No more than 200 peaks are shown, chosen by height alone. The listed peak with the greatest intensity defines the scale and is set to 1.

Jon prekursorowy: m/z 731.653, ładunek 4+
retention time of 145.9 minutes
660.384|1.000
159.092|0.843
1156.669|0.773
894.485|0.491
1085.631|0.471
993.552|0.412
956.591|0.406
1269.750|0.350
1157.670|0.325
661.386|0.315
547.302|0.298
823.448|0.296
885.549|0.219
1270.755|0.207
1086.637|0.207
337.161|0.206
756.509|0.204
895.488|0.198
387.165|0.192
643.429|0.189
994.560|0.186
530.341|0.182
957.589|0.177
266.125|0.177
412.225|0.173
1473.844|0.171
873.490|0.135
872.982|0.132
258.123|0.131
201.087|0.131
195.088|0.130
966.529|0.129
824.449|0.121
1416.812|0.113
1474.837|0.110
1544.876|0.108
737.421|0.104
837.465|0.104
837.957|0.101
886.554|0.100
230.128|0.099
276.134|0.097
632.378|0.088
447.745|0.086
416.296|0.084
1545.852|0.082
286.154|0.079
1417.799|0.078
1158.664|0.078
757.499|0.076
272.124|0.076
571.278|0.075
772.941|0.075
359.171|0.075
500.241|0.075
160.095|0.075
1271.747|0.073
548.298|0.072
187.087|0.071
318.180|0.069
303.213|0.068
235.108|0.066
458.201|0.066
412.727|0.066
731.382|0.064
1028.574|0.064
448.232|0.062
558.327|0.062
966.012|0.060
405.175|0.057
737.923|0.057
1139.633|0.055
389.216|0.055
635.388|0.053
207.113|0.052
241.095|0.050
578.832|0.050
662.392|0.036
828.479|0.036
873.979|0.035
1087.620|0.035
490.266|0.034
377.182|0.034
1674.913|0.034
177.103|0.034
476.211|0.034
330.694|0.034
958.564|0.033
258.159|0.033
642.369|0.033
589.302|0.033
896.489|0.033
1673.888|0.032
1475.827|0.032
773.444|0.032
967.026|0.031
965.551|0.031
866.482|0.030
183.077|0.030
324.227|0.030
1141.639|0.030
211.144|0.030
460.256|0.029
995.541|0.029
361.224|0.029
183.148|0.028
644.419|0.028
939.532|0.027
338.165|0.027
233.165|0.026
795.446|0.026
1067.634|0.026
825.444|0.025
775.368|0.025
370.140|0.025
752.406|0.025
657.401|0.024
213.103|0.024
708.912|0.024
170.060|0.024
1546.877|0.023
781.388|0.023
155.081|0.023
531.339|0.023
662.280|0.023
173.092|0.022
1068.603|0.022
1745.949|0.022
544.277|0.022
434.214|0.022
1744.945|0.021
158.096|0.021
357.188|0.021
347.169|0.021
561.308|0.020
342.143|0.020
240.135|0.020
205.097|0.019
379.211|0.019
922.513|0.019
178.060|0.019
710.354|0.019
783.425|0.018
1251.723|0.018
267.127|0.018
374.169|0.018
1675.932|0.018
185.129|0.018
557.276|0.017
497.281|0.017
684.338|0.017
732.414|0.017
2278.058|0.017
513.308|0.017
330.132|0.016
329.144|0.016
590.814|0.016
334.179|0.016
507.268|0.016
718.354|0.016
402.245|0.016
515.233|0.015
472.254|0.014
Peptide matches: {"GHAAPILYAVWAEAGFLAEAELLNLRK": 0.99}
Chemical formula: C137H211N35O36
Bond coverage: 24 of 26
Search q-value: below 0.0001
From protein: Transketolase (TKT, P29401)
Location: 76-102
Species: Homo sapiens
Order not fixed by the main ion series: G1-H2, R26-K27
Marked peaks:
159.092,imm W
160.095,imm W iso1
173.092,int(AE-CO)
177.103,int(GF-CO)
183.077,int(AE-H2O)
183.148,int(PI-CO)
185.129,int(LA)
195.088,b2
201.087,int(AE)
205.097,int(GF)
207.113,int(YA-CO)
211.144,int(PI)
230.128,int(WA-CO)
235.108,int(YA)
240.135,int(AAP)
258.123,int(WA)
258.159,int(VW-CO)
266.125,b3
267.127,b3 iso1
272.124,int(AEA)
276.134,int(AGF)
286.154,int(VW)
303.213,y2
318.180,int(GFL)
324.227,int(PIL)
329.144,int(AEAG)
330.132,int(EAE)
330.694,b7^2
337.161,b4
338.165,b4 iso1
387.165,int(WAE)
389.216,int(AGFL)
405.175,int(EAGF)
412.225,b8^2
412.727,b8^2 iso1
416.296,y3
434.214,b5
447.745,b9^2
458.201,int(WAEA)
497.281,b10^2
513.308,y4-NH3
530.341,y4
531.339,y4 iso1
547.302,b6
558.327,int(PILYA)
578.832,y10^2
635.388,y11^2
642.369,b7-H2O
643.429,y5
657.401,int(PILYAV)
660.384,b7
661.386,b7 iso1
662.392,b7 iso2
708.912,y12^2
737.421,y13^2
737.923,y13^2 iso1
756.509,y6
772.941,y14^2
773.444,y14^2 iso1
795.446,a8
823.448,b8
824.449,b8 iso1
837.465,y15^2
866.482,a9
872.982,y16^2
873.490,y16^2 iso1
885.549,y7
886.554,y7 iso1
894.485,b9
895.488,b9 iso1
896.489,b9 iso2
956.591,y8
957.589,y8 iso1
965.551,a10
966.012,y17^2
993.552,b10
994.560,b10 iso1
1067.634,y9-H2O
1068.603,y9-NH3
1085.631,y9
1086.637,y9 iso1
1139.633,y10-NH3
1156.669,y10
1157.670,y10 iso1
1158.664,y10 iso2
1269.750,y11
1270.755,y11 iso1
1416.812,y12
1473.844,y13
1474.837,y13 iso1
1544.876,y14
1744.945,y16
1745.949,y16 iso1

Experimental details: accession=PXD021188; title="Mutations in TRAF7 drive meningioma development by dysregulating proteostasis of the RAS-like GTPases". The sample is from Homo sapiens. The study asks how loss of the E3 ubiquitin ligase TRAF7, mutated in meningioma, rewires the proteome of primary meningeal cells. These shotgun proteome runs likely compare TRAF7 knockdown (shTRAF7) with GFP control knockdown (shGFP), in triplicate. Proteolysis: trypsin. Spectrometer: Q Exactive HF.